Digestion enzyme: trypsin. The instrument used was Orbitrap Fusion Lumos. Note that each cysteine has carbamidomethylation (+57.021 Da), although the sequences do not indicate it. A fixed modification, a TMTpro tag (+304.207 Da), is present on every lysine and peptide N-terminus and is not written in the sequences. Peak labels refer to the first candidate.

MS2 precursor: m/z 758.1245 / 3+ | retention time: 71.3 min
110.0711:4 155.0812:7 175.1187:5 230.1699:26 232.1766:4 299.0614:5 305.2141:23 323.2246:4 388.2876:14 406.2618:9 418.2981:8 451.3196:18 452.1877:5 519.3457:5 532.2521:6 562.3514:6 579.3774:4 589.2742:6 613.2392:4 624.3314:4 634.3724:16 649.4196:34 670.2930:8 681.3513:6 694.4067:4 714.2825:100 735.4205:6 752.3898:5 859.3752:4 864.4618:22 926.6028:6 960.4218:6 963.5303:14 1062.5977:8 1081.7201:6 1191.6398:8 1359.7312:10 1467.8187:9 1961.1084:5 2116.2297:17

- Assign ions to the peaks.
  451.3196 y1 +K | 649.4196 y3 +PT | 1081.7201 y4 +K | 406.2618 b1 +T | 519.3457 b2 +L | 634.3724 b3 +D | 735.4205 b4 +T | 864.4618 b5 +E | 963.5303 b6 +V | 1062.5977 b7 +V | 1191.6398 b8 +E | 305.2141 intact tag

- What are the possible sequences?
  TLDTEVVEKPTK
Assignment confidence: 0.99
Next best: none found

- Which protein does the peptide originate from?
  Negative elongation factor A (Nelfa, Q8BG30), residues 277 to 288.